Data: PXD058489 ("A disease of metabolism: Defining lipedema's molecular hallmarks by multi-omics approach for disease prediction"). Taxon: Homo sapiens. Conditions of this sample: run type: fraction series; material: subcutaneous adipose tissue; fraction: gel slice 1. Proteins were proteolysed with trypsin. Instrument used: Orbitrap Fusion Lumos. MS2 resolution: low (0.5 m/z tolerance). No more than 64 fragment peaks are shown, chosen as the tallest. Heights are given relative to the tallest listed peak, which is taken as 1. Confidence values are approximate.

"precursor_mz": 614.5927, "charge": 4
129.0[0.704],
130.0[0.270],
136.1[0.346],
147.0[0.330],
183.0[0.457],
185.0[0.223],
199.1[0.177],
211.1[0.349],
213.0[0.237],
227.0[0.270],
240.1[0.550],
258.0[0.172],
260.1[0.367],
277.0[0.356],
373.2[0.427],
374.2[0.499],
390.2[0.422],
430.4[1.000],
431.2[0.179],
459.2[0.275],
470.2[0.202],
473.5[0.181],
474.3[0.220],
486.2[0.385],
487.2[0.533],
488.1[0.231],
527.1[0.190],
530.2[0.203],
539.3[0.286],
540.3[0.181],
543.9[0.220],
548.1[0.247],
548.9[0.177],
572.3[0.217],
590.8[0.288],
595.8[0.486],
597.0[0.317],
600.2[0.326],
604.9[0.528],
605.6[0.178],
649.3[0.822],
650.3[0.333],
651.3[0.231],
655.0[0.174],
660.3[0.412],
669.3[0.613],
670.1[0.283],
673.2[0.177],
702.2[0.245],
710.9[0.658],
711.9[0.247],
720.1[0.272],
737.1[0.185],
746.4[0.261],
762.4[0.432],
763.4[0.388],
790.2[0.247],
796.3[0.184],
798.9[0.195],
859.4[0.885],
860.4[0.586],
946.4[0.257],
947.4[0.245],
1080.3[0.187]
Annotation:
y1-H2O: 129.0
imm(Y): 136.1
y1: 147.0
b2-H2O: 240.1
b2: 258.0
y2: 260.1
y3: 373.2
y7 2+: 430.4
b4-H2O: 470.2
y4: 486.2
b5-H2O: 527.1
b10 2+: 548.1
y16 3+: 600.2
b11 2+: 604.9
y5: 649.3
y5 M+1: 650.3
b12-H2O 2+: 660.3
b12 2+: 669.3
b13-H2O 2+: 710.9
b13 2+: 720.1
b14-H2O 2+: 746.4
y6: 762.4
b7-H2O: 796.3
b15 2+: 798.9
y7: 859.4
y7 M+1: 860.4
y8: 946.4
Match: EKDN(deam)GIRPPSLETASPLYLLLK
Match probability: 90%
Alternatives: nothing close
Chemical formula: C111H183N27O35
Intensity explained: 54%
From protein: Protein 4.2 (EPB42, P16452)
Organism: Homo sapiens
Stretches of unproven order: E1-K2, D3-I6, R7-S10